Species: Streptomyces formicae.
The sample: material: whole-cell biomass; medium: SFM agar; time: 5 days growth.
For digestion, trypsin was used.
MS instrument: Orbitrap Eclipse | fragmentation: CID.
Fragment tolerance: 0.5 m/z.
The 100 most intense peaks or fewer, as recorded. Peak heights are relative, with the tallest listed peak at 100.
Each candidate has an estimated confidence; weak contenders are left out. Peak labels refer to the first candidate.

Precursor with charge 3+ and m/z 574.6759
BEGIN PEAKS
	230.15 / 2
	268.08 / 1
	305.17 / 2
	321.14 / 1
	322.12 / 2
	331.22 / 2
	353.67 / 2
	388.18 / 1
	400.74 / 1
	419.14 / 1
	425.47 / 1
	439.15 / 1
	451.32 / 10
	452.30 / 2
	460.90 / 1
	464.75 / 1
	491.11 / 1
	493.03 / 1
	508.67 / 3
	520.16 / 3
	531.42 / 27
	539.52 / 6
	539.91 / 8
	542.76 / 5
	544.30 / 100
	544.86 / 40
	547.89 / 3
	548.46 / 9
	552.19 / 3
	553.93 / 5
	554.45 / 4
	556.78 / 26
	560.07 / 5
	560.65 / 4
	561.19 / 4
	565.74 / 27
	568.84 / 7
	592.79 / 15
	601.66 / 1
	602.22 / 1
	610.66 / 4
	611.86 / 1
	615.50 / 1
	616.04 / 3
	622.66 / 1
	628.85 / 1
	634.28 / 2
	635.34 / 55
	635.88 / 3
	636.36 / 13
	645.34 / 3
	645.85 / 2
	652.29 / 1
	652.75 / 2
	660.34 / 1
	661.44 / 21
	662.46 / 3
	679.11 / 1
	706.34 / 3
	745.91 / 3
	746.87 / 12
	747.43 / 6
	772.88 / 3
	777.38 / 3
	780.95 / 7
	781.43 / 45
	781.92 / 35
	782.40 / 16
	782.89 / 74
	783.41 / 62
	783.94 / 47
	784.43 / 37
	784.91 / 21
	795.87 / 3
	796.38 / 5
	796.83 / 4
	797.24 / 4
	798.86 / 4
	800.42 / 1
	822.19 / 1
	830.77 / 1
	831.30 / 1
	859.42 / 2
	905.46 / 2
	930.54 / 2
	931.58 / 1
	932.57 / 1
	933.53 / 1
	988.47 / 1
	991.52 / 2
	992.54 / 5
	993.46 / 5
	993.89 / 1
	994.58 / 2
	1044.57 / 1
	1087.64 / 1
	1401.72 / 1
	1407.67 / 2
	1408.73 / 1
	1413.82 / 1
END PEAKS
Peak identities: 451.32: y1 +K(tmtpro), 661.44: y3 +PI, 331.22: y3++, 544.30: y7++, 520.16: b2 +(tmtpro)-NT, 635.34: b3 +D, 706.34: b4 +A, 777.38: b5 +A, 531.42: b7++ +QR, 592.79: y8-H2O++, 568.84: precursor-H2O+++, 452.30: y1 isotope, 662.46: y3 isotope
Candidates:
1) (tmtpro)-NTDAAQRPIK(tmtpro), confident
Mods: a TMTpro tag on the N-terminus and a TMTpro tag on K10
Molecular formula: C62[13C]14H130N18[15N]4O22
Precursor mass error: -1.3 ppm
Backbone bonds with an ion: 6 of 9
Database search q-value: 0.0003
From protein: Bifunctional purine biosynthesis protein PurH (purH, A0A291QEP5)
Protein's organism: Streptomyces formicae